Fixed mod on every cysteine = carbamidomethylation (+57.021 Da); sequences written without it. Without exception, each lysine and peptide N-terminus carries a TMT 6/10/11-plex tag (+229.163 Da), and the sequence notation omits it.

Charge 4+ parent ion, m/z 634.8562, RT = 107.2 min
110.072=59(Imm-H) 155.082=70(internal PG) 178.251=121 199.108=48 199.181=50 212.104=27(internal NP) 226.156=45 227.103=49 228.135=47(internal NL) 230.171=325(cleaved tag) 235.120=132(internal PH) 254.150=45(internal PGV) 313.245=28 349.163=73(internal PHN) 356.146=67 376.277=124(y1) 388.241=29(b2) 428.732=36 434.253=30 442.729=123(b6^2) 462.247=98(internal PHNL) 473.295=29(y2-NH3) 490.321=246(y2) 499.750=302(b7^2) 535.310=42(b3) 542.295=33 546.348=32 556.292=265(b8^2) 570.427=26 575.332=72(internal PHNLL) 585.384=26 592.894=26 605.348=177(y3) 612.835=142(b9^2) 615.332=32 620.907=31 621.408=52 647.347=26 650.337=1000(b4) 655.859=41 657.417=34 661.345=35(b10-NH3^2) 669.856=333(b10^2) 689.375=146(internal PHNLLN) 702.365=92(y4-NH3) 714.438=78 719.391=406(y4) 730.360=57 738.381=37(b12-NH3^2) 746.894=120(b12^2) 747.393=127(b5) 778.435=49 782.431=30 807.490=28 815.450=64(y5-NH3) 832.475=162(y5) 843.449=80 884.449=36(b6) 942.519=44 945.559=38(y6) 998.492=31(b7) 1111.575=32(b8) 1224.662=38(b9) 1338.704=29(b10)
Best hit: SAFDPHNLLNPGVIINDNK (99%)
Modifications: only the fixed ones | Theoretical neutral mass: 2535.3851 Da | Intensity explained: 81% | Bonds covered: 16 of 18 | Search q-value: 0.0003 | From protein: D-lactate dehydrogenase (cytochrome) (Dhaf_3228, B8G1J4) | Organism: Desulfitobacterium hafniense | Observed mass: 2535.396 Da | Residues the ladder does not order: S1-A2, P11-G12

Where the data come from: Species sampled: Desulfitobacterium hafniense DCB-2. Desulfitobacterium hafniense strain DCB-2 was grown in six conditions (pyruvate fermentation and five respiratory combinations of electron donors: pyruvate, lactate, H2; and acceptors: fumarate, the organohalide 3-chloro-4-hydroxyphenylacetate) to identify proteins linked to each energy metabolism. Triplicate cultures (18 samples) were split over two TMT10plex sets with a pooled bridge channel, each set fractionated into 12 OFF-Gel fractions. The sample was digested using trypsin. For these measurements the instrument was Orbitrap Fusion Lumos and fragmentation was done by HCD.